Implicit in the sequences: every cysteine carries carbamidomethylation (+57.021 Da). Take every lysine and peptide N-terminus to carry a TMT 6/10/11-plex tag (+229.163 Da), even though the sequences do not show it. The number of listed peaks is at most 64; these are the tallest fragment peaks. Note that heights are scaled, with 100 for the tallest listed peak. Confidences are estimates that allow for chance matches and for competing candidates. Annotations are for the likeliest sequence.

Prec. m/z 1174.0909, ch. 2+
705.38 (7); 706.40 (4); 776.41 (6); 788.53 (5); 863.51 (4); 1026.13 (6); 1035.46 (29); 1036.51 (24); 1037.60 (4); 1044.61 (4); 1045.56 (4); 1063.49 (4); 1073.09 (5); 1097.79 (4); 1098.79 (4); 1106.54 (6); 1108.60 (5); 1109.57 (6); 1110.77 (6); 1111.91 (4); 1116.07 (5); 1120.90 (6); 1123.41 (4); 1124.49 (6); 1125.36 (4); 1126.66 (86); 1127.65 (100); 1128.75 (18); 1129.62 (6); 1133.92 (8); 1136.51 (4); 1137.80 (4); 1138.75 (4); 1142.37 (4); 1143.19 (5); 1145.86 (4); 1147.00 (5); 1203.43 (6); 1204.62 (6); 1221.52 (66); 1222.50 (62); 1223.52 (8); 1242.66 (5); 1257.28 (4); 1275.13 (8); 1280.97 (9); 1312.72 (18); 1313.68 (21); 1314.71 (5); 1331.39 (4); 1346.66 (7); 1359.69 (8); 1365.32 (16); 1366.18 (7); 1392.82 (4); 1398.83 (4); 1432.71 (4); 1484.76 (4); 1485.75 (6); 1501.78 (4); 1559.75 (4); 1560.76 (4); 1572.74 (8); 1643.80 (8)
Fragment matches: 1126.66 y11; 1221.52 b10; 1222.50 b10 M+1; 1035.46 b8; 1036.51 b8 M+1; 1312.72 y13; 705.38 b4; 776.41 b5; 1106.54 b9; 1203.43 b10-H2O; 788.53 y8; 1108.60 y11-H2O; 1560.76 b13 M+1; 863.51 b6; 1484.76 y15; 1559.75 b13; 706.40 b4 M+1
Candidate: VSCEASGDADPLQSLSAGVVR (0.90)
PTMs: only the fixed ones
Elemental formula: C94[13C]4H164N27[15N]O36S
Calculated monoisotopic mass: 2346.1688 Da
Matched intensity: 47%
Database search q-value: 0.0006
Observed mass: 2346.167 Da
Order not shown by the fragments: V1-E4, G7-D8, P11-Q13, S14-R21

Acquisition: The sample derives from Mus musculus. The study tests whether alternative complement pathway factor B (Cfb) is needed for sub-RPE deposit formation in Efemp1 R345W knock-in mice, a model with features of age-related macular degeneration. Eye proteomes from aged mice of different genotypes were compared by TMT11 multiplexed quantitative proteomics. All runs are fractions of one pooled labelled sample. For digestion, trypsin was used. Peptides were fragmented with CID and the spectra were recorded on Orbitrap Fusion Lumos. Expect fragment mass errors of up to 0.5 m/z.